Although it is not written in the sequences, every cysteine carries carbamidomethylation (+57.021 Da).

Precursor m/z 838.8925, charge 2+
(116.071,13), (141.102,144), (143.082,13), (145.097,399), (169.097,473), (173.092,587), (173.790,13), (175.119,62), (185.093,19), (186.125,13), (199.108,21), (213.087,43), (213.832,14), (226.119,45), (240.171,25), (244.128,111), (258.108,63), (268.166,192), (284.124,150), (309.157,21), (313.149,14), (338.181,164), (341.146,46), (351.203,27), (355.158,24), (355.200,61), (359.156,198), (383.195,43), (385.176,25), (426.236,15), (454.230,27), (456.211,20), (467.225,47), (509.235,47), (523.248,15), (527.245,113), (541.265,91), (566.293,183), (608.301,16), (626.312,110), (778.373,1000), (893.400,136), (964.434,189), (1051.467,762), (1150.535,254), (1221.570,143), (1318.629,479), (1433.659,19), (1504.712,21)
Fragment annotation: {"175.119": "y1 +R", "338.181": "y2 +Y", "467.225": "y3 +E", "566.293": "y4 +V", "778.373": "y6 +PD", "893.400": "y7 +D", "964.434": "y8 +A", "1051.467": "y9 +S", "1150.535": "y10 +V", "1221.570": "y11 +A", "1318.629": "y12 +P", "1433.659": "y13 +D", "173.092": "b2 +TA", "244.128": "b3 +A", "359.156": "b4 +D", "456.211": "b5 +P", "527.245": "b6 +A", "626.312": "b7 +V", "226.119": "b3-H2O", "341.146": "b4-H2O", "509.235": "b6-H2O", "608.301": "b7-H2O", "145.097": "a2", "141.102": "internal PA-CO", "143.082": "internal AA", "169.097": "internal PA", "185.093": "internal DP-CO", "213.087": "internal DP", "258.108": "internal AAD", "268.166": "internal PAV", "284.124": "internal ADP", "355.158": "internal AADP", "355.200": "internal PAVS", "383.195": "internal DPAV", "426.236": "internal PAVSA", "541.265": "internal PAVSAD"}
Interpretation: TAADPAVSADPDVEYR
Confidence: 99%
Modified residues: none | Theoretical neutral mass: 1675.7689 Da | Precursor mass error: +0.9 ppm | Matched intensity: 96% | Measured neutral mass: 1675.770 Da | Order not fixed by the main ion series: T1-A2, P11-D12

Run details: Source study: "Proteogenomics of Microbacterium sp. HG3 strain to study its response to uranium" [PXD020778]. Sample origin: Microbacterium sp. Recorded for this sample: strain: HG3. Digest: trypsin. Acquisition was done on Q Exactive HF.